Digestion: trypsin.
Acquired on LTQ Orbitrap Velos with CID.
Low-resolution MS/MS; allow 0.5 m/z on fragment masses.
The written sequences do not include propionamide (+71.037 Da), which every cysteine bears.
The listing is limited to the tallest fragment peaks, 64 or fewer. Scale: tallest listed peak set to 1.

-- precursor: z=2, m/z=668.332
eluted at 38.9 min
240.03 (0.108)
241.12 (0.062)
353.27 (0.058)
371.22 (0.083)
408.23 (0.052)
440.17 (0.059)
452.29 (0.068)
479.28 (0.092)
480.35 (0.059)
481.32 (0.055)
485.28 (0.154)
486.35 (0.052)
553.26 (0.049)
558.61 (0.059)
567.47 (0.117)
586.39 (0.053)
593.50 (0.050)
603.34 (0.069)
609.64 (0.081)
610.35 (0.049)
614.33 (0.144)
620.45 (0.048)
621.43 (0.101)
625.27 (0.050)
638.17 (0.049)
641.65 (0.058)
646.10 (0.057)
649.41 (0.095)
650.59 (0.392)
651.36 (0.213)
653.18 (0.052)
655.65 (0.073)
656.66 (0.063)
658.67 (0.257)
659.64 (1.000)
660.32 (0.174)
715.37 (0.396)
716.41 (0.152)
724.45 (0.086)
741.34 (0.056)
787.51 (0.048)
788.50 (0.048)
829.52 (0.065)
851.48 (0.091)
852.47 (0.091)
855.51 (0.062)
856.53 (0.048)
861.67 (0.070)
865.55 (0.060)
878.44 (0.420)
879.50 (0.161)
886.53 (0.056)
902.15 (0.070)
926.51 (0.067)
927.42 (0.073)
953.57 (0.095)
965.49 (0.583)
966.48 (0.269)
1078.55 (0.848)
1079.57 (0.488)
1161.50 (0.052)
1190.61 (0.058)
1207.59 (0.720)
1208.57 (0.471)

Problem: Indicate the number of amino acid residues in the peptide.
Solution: It contains 10 residues.

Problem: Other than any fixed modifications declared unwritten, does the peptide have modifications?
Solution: No, there is none to report.

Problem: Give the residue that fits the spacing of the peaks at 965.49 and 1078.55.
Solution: That is a gap of 113.06, so it matches leucine or isoleucine (L/I) (residue mass 113.08).

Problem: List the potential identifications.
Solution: KELSYTEFYR - 0.99

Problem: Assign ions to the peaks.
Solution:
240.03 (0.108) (b2-H2O+)
241.12 (0.062) (?)
353.27 (0.058) (b3-H2O+)
371.22 (0.083) (b3+)
408.23 (0.052) (?)
440.17 (0.059) (?)
452.29 (0.068) (?)
479.28 (0.092) (?)
480.35 (0.059) (?)
481.32 (0.055) (?)
485.28 (0.154) (y3+)
486.35 (0.052) (y3+ iso1)
553.26 (0.049) (?)
558.61 (0.059) (?)
567.47 (0.117) (?)
586.39 (0.053) (?)
593.50 (0.050) (?)
603.34 (0.069) (b5-H2O+)
609.64 (0.081) (?)
610.35 (0.049) (?)
614.33 (0.144) (y4+)
620.45 (0.048) (?)
621.43 (0.101) (b5+)
625.27 (0.050) (?)
638.17 (0.049) (?)
641.65 (0.058) (?)
646.10 (0.057) (?)
649.41 (0.095) (?)
650.59 (0.392) (?)
651.36 (0.213) (?)
653.18 (0.052) (?)
655.65 (0.073) (?)
656.66 (0.063) (?)
658.67 (0.257) (?)
659.64 (1.000) (prec-H2O++)
660.32 (0.174) (prec-NH3++)
715.37 (0.396) (y5+)
716.41 (0.152) (y5+ iso1)
724.45 (0.086) (?)
741.34 (0.056) (?)
787.51 (0.048) (?)
788.50 (0.048) (?)
829.52 (0.065) (?)
851.48 (0.091) (b7+)
852.47 (0.091) (?)
855.51 (0.062) (?)
856.53 (0.048) (?)
861.67 (0.070) (?)
865.55 (0.060) (?)
878.44 (0.420) (y6+)
879.50 (0.161) (y6+ iso1)
886.53 (0.056) (?)
902.15 (0.070) (?)
926.51 (0.067) (?)
927.42 (0.073) (?)
953.57 (0.095) (?)
965.49 (0.583) (y7+)
966.48 (0.269) (y7+ iso1)
1078.55 (0.848) (y8+)
1079.57 (0.488) (y8+ iso1)
1161.50 (0.052) (b9+)
1190.61 (0.058) (y9-NH3+)
1207.59 (0.720) (y9+)
1208.57 (0.471) (y9+ iso1)

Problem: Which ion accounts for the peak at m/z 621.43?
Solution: m/z 621.43 represents b5+, namely the first 5 residues (KELSY), charge 1+.

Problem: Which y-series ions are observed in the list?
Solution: y3, y4, y5, y6, y7, y8 and y9.